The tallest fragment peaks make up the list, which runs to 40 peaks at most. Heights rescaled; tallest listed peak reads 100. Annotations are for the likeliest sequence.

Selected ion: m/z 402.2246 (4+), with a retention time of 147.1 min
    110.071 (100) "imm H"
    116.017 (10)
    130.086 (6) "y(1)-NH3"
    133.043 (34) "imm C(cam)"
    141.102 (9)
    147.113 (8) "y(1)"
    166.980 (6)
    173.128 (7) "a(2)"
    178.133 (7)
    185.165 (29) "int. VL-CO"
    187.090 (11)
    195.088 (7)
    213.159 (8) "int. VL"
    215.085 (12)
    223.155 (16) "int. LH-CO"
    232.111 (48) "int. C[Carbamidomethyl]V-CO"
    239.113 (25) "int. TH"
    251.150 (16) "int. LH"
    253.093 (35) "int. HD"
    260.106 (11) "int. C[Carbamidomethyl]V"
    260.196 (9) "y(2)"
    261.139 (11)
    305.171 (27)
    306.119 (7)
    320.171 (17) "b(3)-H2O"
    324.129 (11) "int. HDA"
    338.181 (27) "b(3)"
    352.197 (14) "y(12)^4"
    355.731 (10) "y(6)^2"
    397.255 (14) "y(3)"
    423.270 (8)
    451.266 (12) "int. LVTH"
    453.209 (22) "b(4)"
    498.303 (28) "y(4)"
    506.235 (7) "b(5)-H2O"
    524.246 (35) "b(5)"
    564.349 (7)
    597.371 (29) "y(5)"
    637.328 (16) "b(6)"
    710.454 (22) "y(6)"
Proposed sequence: SLHDALC[Carbamidomethyl]VLVTHIK, 0.99
Modifications: carbamidomethylation on C7
Share of listed intensity explained: 84%
Protein's organism: Brugia malayi

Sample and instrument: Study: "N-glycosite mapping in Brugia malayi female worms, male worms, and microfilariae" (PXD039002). Derived from Brugia malayi. Recorded for this sample: material: microfilariae; time: microfilariae; treatment: PNGase F deglycosylation in 18O water; extract: total tryptic peptides (no enrichment). Protease: trypsin. Instrument and fragmentation method: Q Exactive, HCD.